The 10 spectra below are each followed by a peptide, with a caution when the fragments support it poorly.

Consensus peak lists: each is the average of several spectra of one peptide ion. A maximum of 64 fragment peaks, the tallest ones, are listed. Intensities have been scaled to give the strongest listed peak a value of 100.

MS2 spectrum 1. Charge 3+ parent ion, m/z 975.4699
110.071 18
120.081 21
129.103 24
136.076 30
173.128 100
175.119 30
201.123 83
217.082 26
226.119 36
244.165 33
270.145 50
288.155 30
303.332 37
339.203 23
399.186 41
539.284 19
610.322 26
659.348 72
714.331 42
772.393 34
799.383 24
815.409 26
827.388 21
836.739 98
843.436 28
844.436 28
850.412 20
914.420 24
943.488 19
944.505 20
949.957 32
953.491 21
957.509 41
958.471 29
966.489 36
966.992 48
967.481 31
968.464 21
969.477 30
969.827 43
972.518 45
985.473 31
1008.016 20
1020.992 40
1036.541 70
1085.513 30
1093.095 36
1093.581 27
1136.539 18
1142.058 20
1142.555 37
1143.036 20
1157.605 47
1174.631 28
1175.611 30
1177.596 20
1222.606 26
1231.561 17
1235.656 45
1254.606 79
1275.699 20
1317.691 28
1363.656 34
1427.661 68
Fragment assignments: 244.17 (y2+), 827.39 (y7+), 1231.56 (y10+), 1427.66 (y12+), 714.33 (y12++), 799.38 (y14++), 914.42 (y16++), 949.96 (y17++), 985.47 (y18++), 1020.99 (y19++), 1085.51 (y20++), 1142.06 (y21++), 1177.60 (y22++), 1254.61 (y24++), 201.12 (b2+), 288.16 (b3+), 129.10 (y1-H2O+), 1363.66 (y12-CH4SO+), 1222.61 (y24-CH4SO++), 270.15 (b3-H2O+), 399.19 (b4-H2O+), 173.13 (a2+), 969.48 (prec-H2O+++), 226.12 (int. PGA), 339.20 (int. PGAL), 539.28 (int. PGALEA), 110.07 (imm(H)), 969.83 (prec-H2O+++ 13C), 1142.56 (y21++ 13C)
Putative peptide: SLSEPGALEAAAETGLPVC[Carbamidomethyl]LMHM[Oxidation]QGNPK - 0.90; or SLSEPGALEAAAETGLPVC[Carbamidomethyl]LM[Oxidation]HMQGNPK - 0.05
These differ only in where the modification sits.
Modified residues: carbamidomethylation on C19 and oxidation on M23
Cleavages seen: 15 of 27
Protein match: Dihydropteroate synthase (folP, P0AC13)
Location: 119-146

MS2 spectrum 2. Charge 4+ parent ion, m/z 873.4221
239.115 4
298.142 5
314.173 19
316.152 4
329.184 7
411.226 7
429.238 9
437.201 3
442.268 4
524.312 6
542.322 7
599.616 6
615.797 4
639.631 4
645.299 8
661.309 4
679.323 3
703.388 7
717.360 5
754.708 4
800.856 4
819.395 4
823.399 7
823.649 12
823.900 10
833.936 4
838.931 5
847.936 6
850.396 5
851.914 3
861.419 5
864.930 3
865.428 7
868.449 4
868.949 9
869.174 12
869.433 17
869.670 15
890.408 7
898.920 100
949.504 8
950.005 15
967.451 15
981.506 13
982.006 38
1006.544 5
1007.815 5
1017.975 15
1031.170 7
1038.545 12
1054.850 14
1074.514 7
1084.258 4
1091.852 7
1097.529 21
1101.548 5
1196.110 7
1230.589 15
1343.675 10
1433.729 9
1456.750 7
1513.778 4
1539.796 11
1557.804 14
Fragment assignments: 437.20 (y3+), 800.86 (y12++), 850.40 (y13++), 898.92 (y14++), 599.62 (y14+++), 967.45 (y15++), 645.30 (y15+++), 1017.98 (y16++), 1074.51 (y17++), 1031.17 (y25+++), 1054.85 (y26+++), 1097.53 (y27+++), 823.40 (y27++++), 329.18 (b3+), 1101.55 (b10+), 1230.59 (b11+), 615.80 (b11++), 1343.68 (b12+), 1456.75 (b13+), 1557.80 (b14+), 847.94 (b15++), 890.41 (y14-NH3++), 1539.80 (b14-H2O+), 838.93 (b15-H2O++), 869.17 (prec-NH3++++), 239.12 (int. TH), 823.65 (y27++++ 13C), 823.90 (y27++++ 13C2), 869.43 (prec-NH3++++ 13C), 869.67 (prec-NH3++++ 13C2)
Putative peptide: SIQAAMLRDDEILTHPVFNRYHSETEMMR - 0.90
Modified residues: none
Cleavages seen: 12 of 28

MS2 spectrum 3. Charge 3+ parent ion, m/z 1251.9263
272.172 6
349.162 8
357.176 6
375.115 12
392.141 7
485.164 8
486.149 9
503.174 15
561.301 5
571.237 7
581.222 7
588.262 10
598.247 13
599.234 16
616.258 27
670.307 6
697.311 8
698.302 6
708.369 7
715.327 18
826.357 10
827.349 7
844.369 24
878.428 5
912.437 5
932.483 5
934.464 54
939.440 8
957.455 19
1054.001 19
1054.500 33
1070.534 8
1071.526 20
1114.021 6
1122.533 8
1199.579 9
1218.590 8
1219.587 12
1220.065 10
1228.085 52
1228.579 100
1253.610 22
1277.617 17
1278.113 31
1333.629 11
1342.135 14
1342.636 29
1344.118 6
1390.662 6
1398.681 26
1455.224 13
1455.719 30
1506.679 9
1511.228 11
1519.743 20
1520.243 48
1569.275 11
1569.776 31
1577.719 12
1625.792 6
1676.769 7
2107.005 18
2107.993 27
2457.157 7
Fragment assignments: 272.17 (y2+), 561.30 (y5+), 708.37 (y6+), 934.46 (y8+), 1071.53 (y9+), 1218.59 (y10+), 1506.68 (y12+), 1577.72 (y13+), 1676.77 (y14+), 912.44 (y15++), 2107.01 (y17+), 1054.00 (y17++), 1122.53 (y18++), 1228.58 (y20++), 1278.11 (y21++), 1342.64 (y22++), 1455.72 (y24++), 1520.24 (y25++), 1569.78 (y26++), 375.12 (b4+), 503.17 (b5+), 616.26 (b6+), 715.33 (b7+), 844.37 (b8+), 957.46 (b9+), 1070.53 (b10+), 1199.58 (b11+), 1342.14 (b23++), 1054.50 (y9-NH3+), 1114.02 (y18-NH3++), 1220.07 (y20-NH3++), 1390.66 (y23-NH3++), 1511.23 (y25-H2O++), 485.16 (b5-H2O+), 486.15 (b5-NH3+), 598.25 (b6-H2O+), 599.23 (b6-NH3+), 697.31 (b7-H2O+), 698.30 (b7-NH3+), 826.36 (b8-H2O+), 827.35 (b8-NH3+), 939.44 (b9-H2O+), 1333.63 (b23-NH3++), 588.26 (a6+), 357.18 (int. DQL), 2107.99 (y17+ 13C)
Putative peptide: SGDDQLVEIIEVPN[Deamidated]HPWFVAC[Carbamidomethyl]QFHPEFTSTPR - 0.99
Modified residues: deamidation on N14 and carbamidomethylation on C21
Cleavages seen: 21 of 31
Protein match: CTP synthase (pyrG, P0A7E5)
Location: 492-523

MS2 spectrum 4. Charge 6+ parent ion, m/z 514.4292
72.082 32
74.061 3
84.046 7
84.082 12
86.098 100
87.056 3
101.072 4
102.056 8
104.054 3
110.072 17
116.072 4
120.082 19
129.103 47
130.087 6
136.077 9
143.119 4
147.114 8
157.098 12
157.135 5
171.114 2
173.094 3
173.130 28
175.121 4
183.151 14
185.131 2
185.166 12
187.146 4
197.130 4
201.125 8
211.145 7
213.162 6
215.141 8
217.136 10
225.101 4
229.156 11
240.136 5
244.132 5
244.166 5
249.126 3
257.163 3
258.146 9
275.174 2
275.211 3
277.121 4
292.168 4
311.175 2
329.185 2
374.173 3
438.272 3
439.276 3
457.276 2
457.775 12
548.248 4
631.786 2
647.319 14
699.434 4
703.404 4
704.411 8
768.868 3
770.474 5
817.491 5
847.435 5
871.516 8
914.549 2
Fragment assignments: 147.11 (y1+), 74.06 (y1++), 275.17 (y2+), 768.87 (y13++), 201.13 (b2+), 847.44 (b7+), 129.10 (y1-H2O+), 130.09 (y1-NH3+), 257.16 (y2-H2O+), 258.15 (y2-NH3+), 173.13 (a2+), 143.12 (int. GL-CO), 171.11 (int. GL), 183.15 (int. IP-CO), 185.17 (int. LV-CO), 211.15 (int. IP), 213.16 (int. LV), 225.10 (int. SH), 249.13 (int. FE-CO), 277.12 (int. FE), 374.17 (int. PFE), 548.25 (int. ERFD), 72.08 (imm(V)), 84.05 (imm(E-H2O)), 84.08 (imm(K-NH3)), 86.10 (imm(L/I)), 87.06 (imm(N)), 101.07 (imm(Q)), 102.06 (imm(E)), 110.07 (imm(H)), 120.08 (imm(F))
Putative peptide: SLVERFDIPFELVSHEGLSRNEHDQK - 0.60

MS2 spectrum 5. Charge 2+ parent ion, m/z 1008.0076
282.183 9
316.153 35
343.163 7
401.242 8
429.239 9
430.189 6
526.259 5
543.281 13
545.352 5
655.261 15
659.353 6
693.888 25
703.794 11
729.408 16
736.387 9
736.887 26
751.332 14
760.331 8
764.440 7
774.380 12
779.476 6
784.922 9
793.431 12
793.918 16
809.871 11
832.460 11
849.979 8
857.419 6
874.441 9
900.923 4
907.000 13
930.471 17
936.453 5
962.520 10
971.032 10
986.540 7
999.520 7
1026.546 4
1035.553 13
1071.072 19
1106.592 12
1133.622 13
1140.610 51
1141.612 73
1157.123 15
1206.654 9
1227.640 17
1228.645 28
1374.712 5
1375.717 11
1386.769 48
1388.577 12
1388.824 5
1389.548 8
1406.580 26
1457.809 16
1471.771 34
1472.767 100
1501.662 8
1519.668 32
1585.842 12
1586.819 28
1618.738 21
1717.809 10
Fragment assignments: 659.35 (y5+), 774.38 (y6+), 930.47 (y8+), 1140.61 (y10+), 1227.64 (y11+), 1374.71 (y12+), 1471.77 (y13+), 736.39 (y13++), 316.15 (b3+), 429.24 (b4+), 526.26 (b5-H2O+), 857.42 (b8-H2O+), 401.24 (a4+)
Putative peptide: SLDIN[Deamidated]PFSPIGVDEQQVR - 0.99
Modified residues: deamidation on N5
Cleavages seen: 9 of 17
Protein match: Glutamate--cysteine ligase (gshA, P0A6W9)
Location: 331-348

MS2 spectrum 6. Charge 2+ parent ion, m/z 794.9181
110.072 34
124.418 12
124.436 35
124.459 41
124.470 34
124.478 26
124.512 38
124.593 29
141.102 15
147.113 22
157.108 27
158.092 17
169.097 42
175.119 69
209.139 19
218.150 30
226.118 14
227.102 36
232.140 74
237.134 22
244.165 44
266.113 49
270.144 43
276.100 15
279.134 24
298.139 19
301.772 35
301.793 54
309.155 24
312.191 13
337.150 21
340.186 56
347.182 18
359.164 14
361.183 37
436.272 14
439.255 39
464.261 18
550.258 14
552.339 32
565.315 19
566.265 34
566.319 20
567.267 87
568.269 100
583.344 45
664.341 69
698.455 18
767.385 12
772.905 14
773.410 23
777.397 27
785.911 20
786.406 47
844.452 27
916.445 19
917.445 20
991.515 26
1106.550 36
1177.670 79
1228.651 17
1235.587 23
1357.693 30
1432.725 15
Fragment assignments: 175.12 (y1+), 232.14 (y2+), 361.18 (y3+), 1432.73 (y13+), 698.46 (b6+), 1228.65 (b11+), 1357.69 (b12+), 157.11 (y1-H2O+), 158.09 (y1-NH3+), 785.91 (prec-H2O++), 786.41 (prec-NH3++)
Putative peptide: RTLTLLGENTEEGR - 0.90
Modified residues: none
Cleavages seen: 5 of 13
Protein match: Probable protease SohB (sohB, P0AG14)
Location: 231-244

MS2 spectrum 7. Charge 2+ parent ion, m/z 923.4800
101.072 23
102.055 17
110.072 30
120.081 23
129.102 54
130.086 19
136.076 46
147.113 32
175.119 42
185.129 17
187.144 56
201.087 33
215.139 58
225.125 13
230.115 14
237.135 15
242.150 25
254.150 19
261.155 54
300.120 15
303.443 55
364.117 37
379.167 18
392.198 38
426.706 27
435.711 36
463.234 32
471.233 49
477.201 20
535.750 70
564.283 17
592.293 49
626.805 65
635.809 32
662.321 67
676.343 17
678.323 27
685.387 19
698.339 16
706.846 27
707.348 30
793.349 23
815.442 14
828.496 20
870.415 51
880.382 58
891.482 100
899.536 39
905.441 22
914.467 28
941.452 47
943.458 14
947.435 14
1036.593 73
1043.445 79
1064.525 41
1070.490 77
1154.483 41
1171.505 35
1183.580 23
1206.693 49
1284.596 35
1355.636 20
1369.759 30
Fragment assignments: 175.12 (y1+), 828.50 (y7+), 899.54 (y8+), 1036.59 (y9+), 1206.69 (y11+), 1369.76 (y12+), 685.39 (y12++), 815.44 (y14++), 364.12 (b3+), 477.20 (b4+), 947.44 (b8+), 300.12 (b3-CH4SO+), 706.85 (b13-NH3++), 891.48 (prec-CH4SO++), 914.47 (prec-H2O++), 471.23 (int. YGIH), 101.07 (imm(Q)), 102.06 (imm(E)), 110.07 (imm(H)), 136.08 (imm(Y)), 707.35 (b13-NH3++ 13C)
Putative peptide: SEM[Oxidation]IYGIHAVQALLER - 0.99
Modified residues: oxidation on M3
Cleavages seen: 8 of 15
Protein match: 23S rRNA (guanosine-2'-O-)-methyltransferase RlmB (rlmB, P63177)
Location: 2-17

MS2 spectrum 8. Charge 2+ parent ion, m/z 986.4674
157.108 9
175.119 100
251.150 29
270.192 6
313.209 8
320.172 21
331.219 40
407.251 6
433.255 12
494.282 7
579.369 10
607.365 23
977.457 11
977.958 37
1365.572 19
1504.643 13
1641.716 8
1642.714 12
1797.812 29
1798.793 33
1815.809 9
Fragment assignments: 175.12 (y1+), 1365.57 (y11+), 1815.81 (y15+), 270.19 (b2+), 407.25 (b3+), 494.28 (b4+), 607.37 (b5+), 1797.81 (b15+), 157.11 (y1-H2O+), 1798.79 (y15-NH3+), 579.37 (a5+), 977.46 (prec-H2O++), 977.96 (prec-NH3++), 251.15 (int. LH)
Putative peptide: RLHSIPVC[Carbamidomethyl]NC[Carbamidomethyl]PFNSDR - 0.90
Modified residues: carbamidomethylation on C8 and carbamidomethylation on C10
Cleavages seen: 6 of 15

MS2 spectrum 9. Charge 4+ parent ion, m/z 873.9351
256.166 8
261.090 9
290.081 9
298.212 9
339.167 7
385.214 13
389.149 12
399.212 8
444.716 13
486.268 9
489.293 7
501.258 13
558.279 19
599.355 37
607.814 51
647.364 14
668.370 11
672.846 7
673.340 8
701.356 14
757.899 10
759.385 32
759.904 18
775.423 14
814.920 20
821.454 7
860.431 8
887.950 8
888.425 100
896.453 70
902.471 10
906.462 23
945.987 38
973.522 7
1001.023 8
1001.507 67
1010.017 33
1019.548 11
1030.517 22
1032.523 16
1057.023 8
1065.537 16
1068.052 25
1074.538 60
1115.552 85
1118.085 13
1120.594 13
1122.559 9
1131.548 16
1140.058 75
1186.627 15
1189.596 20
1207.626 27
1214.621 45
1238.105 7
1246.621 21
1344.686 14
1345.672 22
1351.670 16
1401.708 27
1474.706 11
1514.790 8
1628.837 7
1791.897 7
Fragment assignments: 489.29 (y3+), 647.36 (y5+), 775.42 (y6+), 906.46 (y7+), 1019.55 (y8+), 1120.59 (y9+), 1207.63 (y10+), 1344.69 (y11+), 672.85 (y11++), 1401.71 (y12+), 701.36 (y12++), 1514.79 (y13+), 757.90 (y13++), 1628.84 (y14+), 814.92 (y14++), 1791.90 (y15+), 896.45 (y15++), 945.99 (y16++), 1010.02 (y17++), 1074.54 (y18++), 1140.06 (y19++), 1189.60 (y20++), 1246.62 (y21++), 486.27 (b4+), 599.36 (b5+), 759.39 (b6+), 888.43 (b7+), 444.72 (b7++), 1001.51 (b8+), 501.26 (b8++), 1115.55 (b9+), 558.28 (b9++), 1214.62 (b10+), 607.81 (b10++), 1345.67 (b11+), 673.34 (b11++), 1474.71 (b12+), 1065.54 (y18-H2O++), 1131.55 (y19-NH3++), 1238.11 (y21-NH3++), 860.43 (a7+), 973.52 (a8+), 1186.63 (a10+), 261.09 (int. ME), 290.08 (int. C[Carbamidomethyl]E), 389.15 (int. MEQ)
Putative peptide: RLDTLC[Carbamidomethyl]ELNVMEQVYNLGHSTIMQSAWKR - 0.99
Modified residues: carbamidomethylation on C6
Cleavages seen: 22 of 28
Protein match: Carbonic anhydrase 2 (can, P61517)
Location: 142-170

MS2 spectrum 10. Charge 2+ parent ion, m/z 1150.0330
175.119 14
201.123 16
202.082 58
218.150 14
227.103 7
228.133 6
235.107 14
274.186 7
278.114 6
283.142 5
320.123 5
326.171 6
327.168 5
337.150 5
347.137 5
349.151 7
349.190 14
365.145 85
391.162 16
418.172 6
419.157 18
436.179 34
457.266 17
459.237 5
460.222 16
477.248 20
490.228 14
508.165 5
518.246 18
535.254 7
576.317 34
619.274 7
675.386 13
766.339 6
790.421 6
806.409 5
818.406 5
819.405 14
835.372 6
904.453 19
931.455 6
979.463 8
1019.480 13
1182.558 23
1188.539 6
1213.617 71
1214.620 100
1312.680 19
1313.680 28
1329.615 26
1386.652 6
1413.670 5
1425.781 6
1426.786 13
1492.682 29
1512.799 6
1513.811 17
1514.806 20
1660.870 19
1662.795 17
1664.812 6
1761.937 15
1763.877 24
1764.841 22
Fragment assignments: 218.15 (y2+), 349.19 (y3+), 477.25 (y4+), 576.32 (y5+), 675.39 (y6+), 790.42 (y7+), 904.45 (y8+), 1019.48 (y9+), 1182.56 (y10+), 1329.62 (y11+), 1492.68 (y12+), 1662.80 (y14+), 201.12 (y2-NH3+), 459.24 (y4-H2O+), 460.22 (y4-NH3+), 419.16 (b4-H2O+), 619.27 (b6-H2O+), 508.17 (int. YDND)
Putative peptide: SN[Deamidated]YAVTGLYFYDNDVVQMAK - 0.95
Modified residues: deamidation on N2
Cleavages seen: 12 of 19
Protein match: Glucose-1-phosphate thymidylyltransferase 1 (rfbA, P37744)
Location: 169-188

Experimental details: The sample originates from Escherichia coli. Peptides were fragmented with HCD.